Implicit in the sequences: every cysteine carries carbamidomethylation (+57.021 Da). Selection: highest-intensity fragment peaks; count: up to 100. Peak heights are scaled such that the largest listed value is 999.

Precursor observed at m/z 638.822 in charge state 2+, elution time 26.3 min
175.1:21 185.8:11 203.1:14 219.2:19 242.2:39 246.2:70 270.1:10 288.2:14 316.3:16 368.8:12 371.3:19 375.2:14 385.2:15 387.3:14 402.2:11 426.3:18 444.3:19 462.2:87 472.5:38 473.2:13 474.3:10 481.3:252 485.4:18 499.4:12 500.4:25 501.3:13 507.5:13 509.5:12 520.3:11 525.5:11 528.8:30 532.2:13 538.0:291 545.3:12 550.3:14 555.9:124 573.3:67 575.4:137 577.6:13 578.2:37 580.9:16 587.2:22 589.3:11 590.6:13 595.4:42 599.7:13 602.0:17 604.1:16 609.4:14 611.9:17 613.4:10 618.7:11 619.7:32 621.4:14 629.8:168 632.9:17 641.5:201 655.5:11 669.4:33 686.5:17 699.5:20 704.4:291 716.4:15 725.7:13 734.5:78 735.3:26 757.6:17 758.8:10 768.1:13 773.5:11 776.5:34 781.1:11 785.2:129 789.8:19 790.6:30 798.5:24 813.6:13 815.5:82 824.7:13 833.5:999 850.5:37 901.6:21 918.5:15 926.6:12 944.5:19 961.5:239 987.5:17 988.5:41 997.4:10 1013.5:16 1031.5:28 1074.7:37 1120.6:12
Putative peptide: SDLKEELSEAR (confidence 99%)
Chemical formula: C52H89N15O22
Theoretical neutral mass: 1275.6307 Da
Backbone bonds with an ion: 8 of 10
Precursor neutral mass: 1275.629 Da
Order taken from the database: S8-E9, A10-R11
Annotation: y2 = 246.2, y4 = 462.2, y8(2+) = 481.3, y9-H2O(2+) = 528.8, y9(2+) = 538.0, b5 = 573.3, y5 = 575.4, y10(2+) = 595.4, precursor-H2O(2+) = 629.8, y6 = 704.4, b7-NH3 = 798.5, b7 = 815.5, y7 = 833.5, y8 = 961.5, b9 = 1031.5, y9 = 1074.7

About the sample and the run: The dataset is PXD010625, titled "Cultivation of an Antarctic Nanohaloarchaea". Sample conditions: run type: fraction series; organism: Candidatus Nanohaloarchaeum antarcticus with Halorubrum lacusprofundi (enrichment co-culture); material: cells (whole cell protein extract); extract: SDS-PAGE gel slice, in-gel trypsin digest; fraction: gel slice 175-315 kDa. Digested with trypsin. For these measurements the instrument was Orbitrap Fusion Lumos. Expect fragment mass errors of up to 0.5 m/z.